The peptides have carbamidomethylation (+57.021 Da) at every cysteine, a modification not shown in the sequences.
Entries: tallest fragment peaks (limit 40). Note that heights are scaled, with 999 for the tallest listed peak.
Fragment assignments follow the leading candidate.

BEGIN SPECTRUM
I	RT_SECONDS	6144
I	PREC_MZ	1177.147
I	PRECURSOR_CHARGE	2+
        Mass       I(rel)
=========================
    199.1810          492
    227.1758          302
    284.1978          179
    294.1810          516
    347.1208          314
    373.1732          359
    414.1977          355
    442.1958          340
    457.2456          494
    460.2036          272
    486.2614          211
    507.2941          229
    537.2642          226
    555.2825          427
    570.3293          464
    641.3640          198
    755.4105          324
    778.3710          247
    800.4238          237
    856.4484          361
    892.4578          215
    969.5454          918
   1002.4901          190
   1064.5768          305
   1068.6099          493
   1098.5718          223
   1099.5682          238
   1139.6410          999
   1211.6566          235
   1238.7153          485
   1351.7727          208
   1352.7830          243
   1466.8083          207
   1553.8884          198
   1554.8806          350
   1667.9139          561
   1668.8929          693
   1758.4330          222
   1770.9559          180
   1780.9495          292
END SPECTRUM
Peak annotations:
294.1810  y2 +FK
457.2456  y3 +Y
570.3293  y4 +L
641.3640  y5 +A
755.4105  y6 +N
856.4484  y7 +T
969.5454  y8 +L
1068.6099  y9 +V
1139.6410  y10 +A
1238.7153  y11 +V
1351.7727  y12 +L
1466.8083  y13 +D
1553.8884  y14 +S
1667.9139  y15 +N
1780.9495  y16 +I
227.1758  b2 +II
284.1978  b3 +G
486.2614  b5 +SD
800.4238  b8 +SIN
1002.4901  b10 +SD
555.2825  b6-18
199.1810  a2
347.1208  internal GSDS
373.1732  internal IGSD
1352.7830  y12 M+1
1554.8806  y14 M+1
Shortlist:
1) IIGSDSINSDLVAVLTNALYFK | 90%
Molecular formula: C107H173N25O34
Calculated monoisotopic mass: 2352.2577 Da
Share of listed intensity explained: 72%
Bond coverage: 18 of 21
Observed mass: 2352.279 Da

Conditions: Digestion enzyme: trypsin. Ion dissociation was performed by HCD.